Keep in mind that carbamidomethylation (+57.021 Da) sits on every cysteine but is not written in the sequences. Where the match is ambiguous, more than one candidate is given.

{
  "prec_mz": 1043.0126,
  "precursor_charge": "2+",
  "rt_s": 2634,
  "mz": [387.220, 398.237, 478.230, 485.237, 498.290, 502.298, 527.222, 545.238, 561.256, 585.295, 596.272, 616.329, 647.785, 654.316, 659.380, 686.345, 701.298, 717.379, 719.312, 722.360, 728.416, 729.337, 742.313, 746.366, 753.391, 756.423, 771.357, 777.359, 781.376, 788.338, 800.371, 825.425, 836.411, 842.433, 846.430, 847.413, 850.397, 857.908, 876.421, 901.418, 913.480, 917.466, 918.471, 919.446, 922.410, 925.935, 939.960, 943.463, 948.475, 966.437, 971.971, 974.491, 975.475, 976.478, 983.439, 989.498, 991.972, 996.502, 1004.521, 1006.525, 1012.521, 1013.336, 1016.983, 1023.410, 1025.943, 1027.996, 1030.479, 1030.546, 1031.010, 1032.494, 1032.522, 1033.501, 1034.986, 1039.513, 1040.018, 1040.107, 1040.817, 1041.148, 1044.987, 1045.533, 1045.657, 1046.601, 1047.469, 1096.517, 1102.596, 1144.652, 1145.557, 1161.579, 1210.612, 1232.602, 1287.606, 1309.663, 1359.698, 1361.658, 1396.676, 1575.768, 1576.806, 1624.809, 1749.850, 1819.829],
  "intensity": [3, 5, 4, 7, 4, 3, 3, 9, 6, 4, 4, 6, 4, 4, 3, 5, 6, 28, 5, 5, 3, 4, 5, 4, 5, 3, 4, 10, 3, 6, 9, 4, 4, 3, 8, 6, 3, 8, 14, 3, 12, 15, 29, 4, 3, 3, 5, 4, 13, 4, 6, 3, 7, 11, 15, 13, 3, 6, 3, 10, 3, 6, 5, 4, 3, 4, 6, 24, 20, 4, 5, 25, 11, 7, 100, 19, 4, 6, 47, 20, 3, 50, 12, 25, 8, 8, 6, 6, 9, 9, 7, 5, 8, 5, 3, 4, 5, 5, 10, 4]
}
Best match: GAANFTSQVIIM[+15.9949]NHPGQIGN
Confidence: 0.99
PTMs: oxidation on M12
Elemental formula: C89H141N27O29S
Precursor mass error: -0.1 ppm
Explained intensity: 17%
Cleavages seen: 10 of 19
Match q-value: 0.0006
Neutral mass: 2084.011 Da
Termini: one end was not made by the enzyme
Order not shown by the fragments: G1-A3, N4-F5, T6-Q8, P15-I18, G19-N20
Matched peaks: [(545.238, "b(6)-NH3+"), (585.295, "y(6)+"), (722.360, "y(7)+"), (753.391, "y(14)-H2O++"), (777.359, "b(8)+"), (836.411, "y(8)+"), (876.421, "b(9)+"), (939.960, "b(18)-NH3++"), (943.463, "y(17)++"), (948.475, "b(18)++"), (983.439, "y(9)+"), (989.498, "b(10)+"), (1032.522, "y(10)-CH4SO+"), (1096.517, "y(10)+"), (1102.596, "b(11)+"), (1232.602, "b(12)-NH3+"), (1624.809, "y(15)+")]

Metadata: The sample is from Arabidopsis thaliana. Digest: trypsin. Data acquired on maXis.